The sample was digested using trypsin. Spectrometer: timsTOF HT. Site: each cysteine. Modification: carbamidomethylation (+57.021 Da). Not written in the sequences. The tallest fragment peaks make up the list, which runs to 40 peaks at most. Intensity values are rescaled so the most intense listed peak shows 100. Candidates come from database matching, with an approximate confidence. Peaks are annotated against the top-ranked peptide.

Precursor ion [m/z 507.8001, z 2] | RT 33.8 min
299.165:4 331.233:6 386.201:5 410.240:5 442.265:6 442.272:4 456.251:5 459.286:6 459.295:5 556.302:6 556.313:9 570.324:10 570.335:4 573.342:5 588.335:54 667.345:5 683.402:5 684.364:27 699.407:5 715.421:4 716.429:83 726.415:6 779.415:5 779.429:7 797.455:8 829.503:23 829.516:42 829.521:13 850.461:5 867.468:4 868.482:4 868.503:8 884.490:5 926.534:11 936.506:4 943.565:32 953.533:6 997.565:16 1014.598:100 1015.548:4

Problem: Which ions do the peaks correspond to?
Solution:
331.233  y3 +LAK
459.295  y4 +Q
588.335  y5 +E
716.429  y6 +K
829.516  y7 +L
943.565  y8 +N
299.165  b3 +ANL
556.313  b5 +KE
684.364  b6 +Q
797.455  b7 +L
868.482  b8 +A
442.265  y4-NH3
570.324  y5-H2O
699.407  y6-NH3
926.534  y8-NH3
410.240  b4-NH3
667.345  b6-NH3
779.429  b7-H2O
1014.598  precursor
386.201  internal KEQ

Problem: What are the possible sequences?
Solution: ANLKEQLAK, 0.99

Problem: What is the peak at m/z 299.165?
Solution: That's b3 at m/z 299.165, in other words the first 3 residues (ANL), charge 1+.

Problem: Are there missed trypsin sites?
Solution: 1 in total, after K4.

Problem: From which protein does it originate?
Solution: Uncharacterized protein (D1632_11715, A0A3M7L8K2), residues 199 to 207; the same sequence is also encoded elsewhere (other genes: 1).

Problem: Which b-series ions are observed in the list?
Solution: b3, b5, b6, b7 and b8.